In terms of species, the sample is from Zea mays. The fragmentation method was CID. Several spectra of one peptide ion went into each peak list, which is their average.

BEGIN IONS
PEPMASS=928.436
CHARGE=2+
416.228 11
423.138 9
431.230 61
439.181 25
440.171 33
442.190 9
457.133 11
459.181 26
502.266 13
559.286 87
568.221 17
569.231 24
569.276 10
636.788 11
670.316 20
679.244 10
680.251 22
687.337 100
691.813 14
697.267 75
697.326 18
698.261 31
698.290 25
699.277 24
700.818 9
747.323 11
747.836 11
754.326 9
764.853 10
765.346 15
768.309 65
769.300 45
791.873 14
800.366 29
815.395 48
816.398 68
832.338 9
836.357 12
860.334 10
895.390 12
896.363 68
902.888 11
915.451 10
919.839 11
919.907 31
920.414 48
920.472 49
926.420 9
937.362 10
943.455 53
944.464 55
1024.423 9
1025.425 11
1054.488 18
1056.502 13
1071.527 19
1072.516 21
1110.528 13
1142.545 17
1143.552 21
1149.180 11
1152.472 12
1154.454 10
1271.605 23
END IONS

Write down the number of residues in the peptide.
The peptide has 16 residues.

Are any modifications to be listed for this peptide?
Modifications to report: none.

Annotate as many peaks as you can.
431.230 = y3, 439.181 = b4-H2O, 440.171 = b4-NH3, 502.266 = y4, 559.286 = y5, 568.221 = b5-NH3, 670.316 = y6-NH3, 687.337 = y6, 691.813 = y12-NH3++, 697.267 = b6-NH3, 698.261 = b6-NH3 M+1, 764.853 = y13++, 765.346 = y13++ M+1, 768.309 = b7-NH3, 769.300 = b7-NH3 M+1, 800.366 = y14++, 815.395 = y7, 895.390 = b8-H2O, 896.363 = b8-NH3, 919.907 = p-NH3++, 920.414 = p-NH3++ M+1, 926.420 = y8-NH3, 943.455 = y8, 944.464 = y8 M+1, 1024.423 = b9-NH3, 1025.425 = b9-NH3 M+1, 1054.488 = y9-NH3, 1071.527 = y9, 1072.516 = y9 M+1, 1142.545 = y10, 1143.552 = y10 M+1, 1152.472 = b10-NH3, 1271.605 = y11

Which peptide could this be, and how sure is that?
QQAEQEAQQQQGAQQR [near certain]

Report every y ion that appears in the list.
y3, y4, y5, y6, y7, y8, y9, y10, y11, y13 and y14.